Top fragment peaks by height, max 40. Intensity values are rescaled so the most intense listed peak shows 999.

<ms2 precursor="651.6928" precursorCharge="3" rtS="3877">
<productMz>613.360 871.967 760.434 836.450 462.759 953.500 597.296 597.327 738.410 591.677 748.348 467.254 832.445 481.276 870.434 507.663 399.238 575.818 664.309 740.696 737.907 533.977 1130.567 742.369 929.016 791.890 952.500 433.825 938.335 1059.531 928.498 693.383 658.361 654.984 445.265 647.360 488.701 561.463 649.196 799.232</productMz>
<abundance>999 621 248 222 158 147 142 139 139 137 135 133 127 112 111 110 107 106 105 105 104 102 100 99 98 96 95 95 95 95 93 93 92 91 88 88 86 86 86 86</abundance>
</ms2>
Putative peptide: PIAAQVDKEQLFPAAQVK (90%)
Calculated mass: 1952.0731 Da
Share of listed intensity explained: 45%
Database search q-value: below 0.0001
Neutral mass: 1952.057 Da
Cleavage: one end was not made by the enzyme
Peak labels: y6 = 613.360; y7 = 760.434; y15++ = 836.450; y16++ = 871.967; y17++ = 928.498; b5 = 481.276; b9 = 952.500; b11++ = 597.327; internal PAAQV = 467.254

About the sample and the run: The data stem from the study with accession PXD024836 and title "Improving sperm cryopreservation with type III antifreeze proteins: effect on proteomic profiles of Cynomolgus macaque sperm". Experimental condition: organism: Macaca fascicularis; material: sperm. Digestion enzyme: trypsin. Recorded on timsTOF Pro.